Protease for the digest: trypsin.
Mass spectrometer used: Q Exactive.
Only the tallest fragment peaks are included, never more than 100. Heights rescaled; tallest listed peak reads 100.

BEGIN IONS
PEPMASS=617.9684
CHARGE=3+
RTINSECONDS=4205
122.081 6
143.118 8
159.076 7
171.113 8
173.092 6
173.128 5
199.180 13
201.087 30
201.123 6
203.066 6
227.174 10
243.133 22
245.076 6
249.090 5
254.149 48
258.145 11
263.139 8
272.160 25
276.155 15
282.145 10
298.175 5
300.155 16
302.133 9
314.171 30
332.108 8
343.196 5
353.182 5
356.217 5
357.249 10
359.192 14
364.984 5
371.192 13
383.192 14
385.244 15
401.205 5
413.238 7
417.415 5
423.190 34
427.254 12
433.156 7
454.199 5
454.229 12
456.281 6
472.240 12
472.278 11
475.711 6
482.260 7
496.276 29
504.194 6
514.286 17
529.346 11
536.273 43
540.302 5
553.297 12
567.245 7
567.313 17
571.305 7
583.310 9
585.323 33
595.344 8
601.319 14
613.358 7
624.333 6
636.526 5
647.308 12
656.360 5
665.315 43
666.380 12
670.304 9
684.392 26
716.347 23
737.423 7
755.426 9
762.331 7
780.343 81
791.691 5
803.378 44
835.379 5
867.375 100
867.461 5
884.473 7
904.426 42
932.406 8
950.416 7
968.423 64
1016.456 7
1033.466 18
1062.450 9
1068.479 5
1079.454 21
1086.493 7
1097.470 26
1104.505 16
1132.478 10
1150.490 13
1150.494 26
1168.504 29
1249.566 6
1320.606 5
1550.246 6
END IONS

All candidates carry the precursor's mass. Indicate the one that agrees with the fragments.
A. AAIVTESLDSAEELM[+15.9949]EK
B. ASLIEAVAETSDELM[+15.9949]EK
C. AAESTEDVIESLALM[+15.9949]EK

Result: B, ASLIEAVAETSDELM[+15.9949]EK. b and y ions matched in the spectrum: 6 for A, 17 for B and 4 for C.

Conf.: near certain, 99%
Annotation:
mz,ion
143.12,int AV-CO
159.08,b2
171.11,int AV
173.09,int EA-CO
173.13,int SL-CO
199.18,int LI-CO
201.09,int EA
201.12,int SL
203.07,int SD
227.17,int LI
243.13,int IE
245.08,int DE
254.15,b3-H2O
258.15,y2-H2O
272.16,b3
276.16,y2
282.15,int EAV-H2O
300.16,int EAV
302.13,int AET
314.17,int IEA
332.11,int SDE
356.22,int LIE
357.25,a4
359.19,y3-CH4SO
371.19,int EAVA
385.24,b4
401.21,int VAET
413.24,int IEAV
423.19,y3
427.25,int LIEA
433.16,int ETSD
472.28,y4-CH4SO
475.71,y8-H2O++
496.28,b5-H2O
514.29,b5
536.27,y4
567.31,b6-H2O
585.32,b6
601.32,y5-CH4SO
647.31,y5-H2O
665.32,y5
666.38,b7-H2O
684.39,b7
716.35,y6-CH4SO
737.42,b8-H2O
755.43,b8
762.33,y6-H2O
780.34,y6
803.38,y7-CH4SO
867.38,y7
884.47,b9
904.43,y8-CH4SO
950.42,y8-H2O
968.42,y8
1033.47,y9-CH4SO
1079.45,y9-H2O
1097.47,y9
1104.51,y10-CH4SO
1150.49,y10-H2O
1168.50,y10
1249.57,y11-H2O
1320.61,y12-H2O